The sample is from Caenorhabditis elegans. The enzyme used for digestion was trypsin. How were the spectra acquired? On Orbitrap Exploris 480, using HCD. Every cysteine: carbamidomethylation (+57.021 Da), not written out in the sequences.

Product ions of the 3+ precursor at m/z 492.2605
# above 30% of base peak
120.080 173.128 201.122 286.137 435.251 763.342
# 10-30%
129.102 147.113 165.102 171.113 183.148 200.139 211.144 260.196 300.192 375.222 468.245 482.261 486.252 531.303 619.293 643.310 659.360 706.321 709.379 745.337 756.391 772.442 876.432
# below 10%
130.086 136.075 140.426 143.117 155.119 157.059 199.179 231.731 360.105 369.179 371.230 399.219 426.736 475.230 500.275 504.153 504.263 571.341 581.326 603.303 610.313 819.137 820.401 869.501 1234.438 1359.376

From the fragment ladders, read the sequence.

Precursor record: m/z 492.2605 | charge 3+ | neutral mass 1473.760 Da.

y series (read from the C-terminus; start 19.018, water plus a proton):
y1 147.113: +128.095 = K
y2 260.196: +113.083 = L/I
y3 375.222: +115.026 = D
y4 504.263: +129.041 = E
y5 619.293: +115.030 = D
y6 706.321: +87.028 = S
y7 763.342: +57.021 = G
y8 876.432: +113.090 = L/I
Gap from the last y ion to MH+: 598.33 = a gap, not read here

Starting from a proton (1.007), the b series reads from the N-terminus:
b2 201.122: +200.115 = a gap, perhaps L/I + S, or T + V
b3 300.192: +99.070 = V
b4 371.230: +71.038 = A
b5 486.252: +115.022 = D

The complement of y 876.432 lies 113.09 from b 486.252: L/I

Sequence with mass gaps: {200.115}VADLLGSDEDLK. L is written for L/I.

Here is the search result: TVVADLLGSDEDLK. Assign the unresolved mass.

200.115 Da is TV, whose residues add up to 200.116.
Its calculated mass is 1473.756 Da, and the precursor gives 1473.760.

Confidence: 99%
Ion assignments:
* 763.34 = y7
* 173.13 = a2
* 201.12 = b2
* 286.14 = int(VAD)
* 486.25 = b5
* 129.10 = y1-H2O
* 260.20 = y2
* 147.11 = y1
* 619.29 = y5
* 706.32 = y6
* 745.34 = y7-H2O
* 876.43 = y8
* 375.22 = y3
* 171.11 = int(VA)
* 468.25 = b5-H2O
* 300.19 = b3
* 143.12 = int(VA-CO)
* 360.11 = int(DED)
* 504.26 = y4
* 581.33 = b6-H2O
* 399.22 = int(VADL)
* 130.09 = y1-NH3
* 371.23 = b4